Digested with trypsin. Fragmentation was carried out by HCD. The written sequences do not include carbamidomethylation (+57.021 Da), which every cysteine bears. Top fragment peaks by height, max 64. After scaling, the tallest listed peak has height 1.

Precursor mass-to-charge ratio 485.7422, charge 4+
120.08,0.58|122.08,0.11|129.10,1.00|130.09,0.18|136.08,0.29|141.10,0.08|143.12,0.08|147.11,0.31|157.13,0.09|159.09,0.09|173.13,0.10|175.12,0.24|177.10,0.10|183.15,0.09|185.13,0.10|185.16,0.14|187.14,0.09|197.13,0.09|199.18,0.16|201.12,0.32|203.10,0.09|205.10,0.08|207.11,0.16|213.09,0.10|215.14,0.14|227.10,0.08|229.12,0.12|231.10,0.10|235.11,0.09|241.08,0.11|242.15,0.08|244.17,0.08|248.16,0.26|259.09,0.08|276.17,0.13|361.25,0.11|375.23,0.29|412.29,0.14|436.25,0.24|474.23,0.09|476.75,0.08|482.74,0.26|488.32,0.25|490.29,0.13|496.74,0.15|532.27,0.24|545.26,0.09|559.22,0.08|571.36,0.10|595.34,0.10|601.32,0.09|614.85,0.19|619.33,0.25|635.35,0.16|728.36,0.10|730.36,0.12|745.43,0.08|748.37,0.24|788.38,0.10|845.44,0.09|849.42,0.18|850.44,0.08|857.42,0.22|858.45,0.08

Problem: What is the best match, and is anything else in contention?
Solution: KVDSDKDGFVTEEELTK (0.99)

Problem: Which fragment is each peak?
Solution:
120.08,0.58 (immonium F)|122.08,0.11 (?)|129.10,1.00 (y1-H2O)|130.09,0.18 (y1-NH3)|136.08,0.29 (?)|141.10,0.08 (?)|143.12,0.08 (?)|147.11,0.31 (y1)|157.13,0.09 (?)|159.09,0.09 (?)|173.13,0.10 (?)|175.12,0.24 (?)|177.10,0.10 (?)|183.15,0.09 (?)|185.13,0.10 (?)|185.16,0.14 (?)|187.14,0.09 (?)|197.13,0.09 (?)|199.18,0.16 (?)|201.12,0.32 (?)|203.10,0.09 (?)|205.10,0.08 (?)|207.11,0.16 (?)|213.09,0.10 (?)|215.14,0.14 (?)|227.10,0.08 (?)|229.12,0.12 (?)|231.10,0.10 (?)|235.11,0.09 (?)|241.08,0.11 (?)|242.15,0.08 (?)|244.17,0.08 (?)|248.16,0.26 (y2)|259.09,0.08 (?)|276.17,0.13 (?)|361.25,0.11 (y3)|375.23,0.29 (?)|412.29,0.14 (?)|436.25,0.24 (?)|474.23,0.09 (?)|476.75,0.08 (?)|482.74,0.26 (?)|488.32,0.25 (?)|490.29,0.13 (y4)|496.74,0.15 (b9^2)|532.27,0.24 (?)|545.26,0.09 (b5)|559.22,0.08 (?)|571.36,0.10 (?)|595.34,0.10 (?)|601.32,0.09 (y5-H2O)|614.85,0.19 (?)|619.33,0.25 (y5)|635.35,0.16 (?)|728.36,0.10 (?)|730.36,0.12 (y6-H2O)|745.43,0.08 (?)|748.37,0.24 (y6)|788.38,0.10 (b7)|845.44,0.09 (?)|849.42,0.18 (y7)|850.44,0.08 (?)|857.42,0.22 (?)|858.45,0.08 (?)